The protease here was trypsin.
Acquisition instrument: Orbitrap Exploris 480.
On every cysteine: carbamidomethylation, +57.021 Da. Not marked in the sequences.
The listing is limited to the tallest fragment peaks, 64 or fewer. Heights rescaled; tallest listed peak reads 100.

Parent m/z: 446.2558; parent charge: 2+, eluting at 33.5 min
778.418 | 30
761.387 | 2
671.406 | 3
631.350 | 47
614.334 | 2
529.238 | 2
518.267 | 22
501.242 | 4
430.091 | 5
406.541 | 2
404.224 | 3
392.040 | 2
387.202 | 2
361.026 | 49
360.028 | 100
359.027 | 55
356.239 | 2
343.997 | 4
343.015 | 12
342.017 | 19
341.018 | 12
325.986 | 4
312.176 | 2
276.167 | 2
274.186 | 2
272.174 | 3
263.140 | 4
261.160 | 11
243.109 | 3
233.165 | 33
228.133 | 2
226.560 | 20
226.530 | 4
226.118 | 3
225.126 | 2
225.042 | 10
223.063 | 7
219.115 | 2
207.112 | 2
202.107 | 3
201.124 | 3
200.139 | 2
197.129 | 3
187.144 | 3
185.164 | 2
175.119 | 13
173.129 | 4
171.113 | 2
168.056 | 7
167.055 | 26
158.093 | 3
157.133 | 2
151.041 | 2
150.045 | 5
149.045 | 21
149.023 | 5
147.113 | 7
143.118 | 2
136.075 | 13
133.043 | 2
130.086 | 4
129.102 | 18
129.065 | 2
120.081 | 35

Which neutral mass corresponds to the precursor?
The calculation (m/z − 1.00728) × 2 returns 890.497 Da.

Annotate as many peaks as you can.
y5+ (631.350) | immonium F (120.081) | a2+ (233.165) | y6+ (778.418) | y4+ (518.267) | y1+ (175.119) | b2+ (261.160) | y4-NH3+ (501.242) | y3+ (404.224) | y1-NH3+ (158.093) | y6-NH3+ (761.387) | y2+ (276.167) | y3-NH3+ (387.202)

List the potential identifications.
{"IFINQTR": "99%"}